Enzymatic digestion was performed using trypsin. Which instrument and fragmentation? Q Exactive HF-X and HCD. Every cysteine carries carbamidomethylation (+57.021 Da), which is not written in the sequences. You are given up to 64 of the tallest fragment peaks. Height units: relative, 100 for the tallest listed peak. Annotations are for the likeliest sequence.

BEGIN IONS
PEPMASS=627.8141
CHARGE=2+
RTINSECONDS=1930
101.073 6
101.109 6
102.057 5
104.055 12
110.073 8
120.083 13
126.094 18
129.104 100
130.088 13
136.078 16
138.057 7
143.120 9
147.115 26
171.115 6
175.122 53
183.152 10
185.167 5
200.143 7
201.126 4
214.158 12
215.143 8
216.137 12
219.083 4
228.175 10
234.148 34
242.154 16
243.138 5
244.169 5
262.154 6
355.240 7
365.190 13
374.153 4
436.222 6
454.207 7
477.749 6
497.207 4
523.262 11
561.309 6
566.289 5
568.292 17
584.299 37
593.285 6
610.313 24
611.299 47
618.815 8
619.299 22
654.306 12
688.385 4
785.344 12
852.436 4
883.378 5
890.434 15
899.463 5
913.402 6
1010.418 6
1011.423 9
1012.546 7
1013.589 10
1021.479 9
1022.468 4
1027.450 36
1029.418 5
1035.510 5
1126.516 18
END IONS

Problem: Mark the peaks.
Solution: 101.073 immonium Q, 101.109 a1, 104.055 immonium M, 129.104 y1-H2O, 130.088 y1-NH3, 147.115 y1, 216.137 y2-H2O, 228.175 b2, 234.148 y2, 365.190 y3, 374.153 internal NQM, 436.222 y4, 523.262 y5, 584.299 b5-NH3, 618.815 parent-H2O(2+), 619.299 parent-NH3(2+), 654.306 y6, 785.344 y7, 890.434 b8, 913.402 y8, 1010.418 y9-NH3, 1021.479 b9, 1027.450 y9, 1126.516 y10

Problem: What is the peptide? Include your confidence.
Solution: KVNQMMSAMSK - 99%